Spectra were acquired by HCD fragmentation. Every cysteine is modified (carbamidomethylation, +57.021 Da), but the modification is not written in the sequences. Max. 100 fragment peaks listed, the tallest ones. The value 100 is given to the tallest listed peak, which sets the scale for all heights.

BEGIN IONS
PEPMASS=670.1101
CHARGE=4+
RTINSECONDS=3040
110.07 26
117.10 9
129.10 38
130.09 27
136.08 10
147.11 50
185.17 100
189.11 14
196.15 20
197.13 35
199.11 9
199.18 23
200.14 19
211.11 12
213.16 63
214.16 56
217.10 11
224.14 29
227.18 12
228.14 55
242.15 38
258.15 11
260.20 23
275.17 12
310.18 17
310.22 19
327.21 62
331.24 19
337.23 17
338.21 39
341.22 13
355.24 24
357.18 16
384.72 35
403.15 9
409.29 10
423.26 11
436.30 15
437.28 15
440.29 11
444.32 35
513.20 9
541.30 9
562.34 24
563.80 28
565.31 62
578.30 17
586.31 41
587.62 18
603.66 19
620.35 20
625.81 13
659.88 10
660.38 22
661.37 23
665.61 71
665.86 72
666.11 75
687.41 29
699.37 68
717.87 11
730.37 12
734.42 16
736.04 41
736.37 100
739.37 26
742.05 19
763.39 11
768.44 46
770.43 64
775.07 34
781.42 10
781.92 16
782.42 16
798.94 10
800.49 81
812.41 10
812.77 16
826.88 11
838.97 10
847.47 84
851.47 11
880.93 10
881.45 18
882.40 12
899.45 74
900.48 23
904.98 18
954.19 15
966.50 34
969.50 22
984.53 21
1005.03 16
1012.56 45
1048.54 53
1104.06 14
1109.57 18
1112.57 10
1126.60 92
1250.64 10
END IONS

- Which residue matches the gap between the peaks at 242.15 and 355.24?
  The distance between the peaks is 113.09, which fits the residue mass of leucine or isoleucine (L/I), 113.08.

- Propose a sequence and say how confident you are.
  * QLIVQSAEDPEKSESHVIQDIALK - very strong

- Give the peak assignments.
  m/z 110.07: Imm-H
m/z 129.10: y1-H2O
m/z 130.09: y1-NH3
m/z 147.11: y1
m/z 185.17: internal IV-CO
m/z 199.18: internal LI-CO
m/z 200.14: internal VQ-CO
m/z 213.16: internal IV
m/z 214.16: a2
m/z 224.14: b2-H2O
m/z 227.18: internal LI
m/z 228.14: internal VQ
m/z 242.15: b2
m/z 258.15: internal EK
m/z 260.20: y2
m/z 331.24: y3
m/z 337.23: b3-H2O
m/z 338.21: b3-NH3
m/z 341.22: internal IVQ
m/z 355.24: b3
m/z 357.18: internal IQD
m/z 403.15: internal SAED
m/z 436.30: b4-H2O
m/z 437.28: b4-NH3
m/z 444.32: y4
m/z 562.34: y10++
m/z 565.31: y15+++
m/z 603.66: y16+++
m/z 661.37: y12-H2O++
m/z 665.61: parent-H2O++++
m/z 665.86: parent-NH3++++
m/z 666.11: parent-NH3++++ isotope
m/z 687.41: y6
m/z 699.37: y19+++
m/z 734.42: y13++
m/z 742.05: y20+++
m/z 775.07: y21+++
m/z 798.94: y14++
m/z 800.49: y7
m/z 812.41: b15-H2O++
m/z 812.77: y22+++
m/z 838.97: y15-NH3++
m/z 847.47: y15++
m/z 851.47: b8-H2O
m/z 880.93: b16-H2O++
m/z 904.98: y16++
m/z 966.50: b9-H2O
m/z 969.50: y17++
m/z 1005.03: y18++
m/z 1048.54: y19++
m/z 1104.06: y20-NH3++
m/z 1112.57: y20++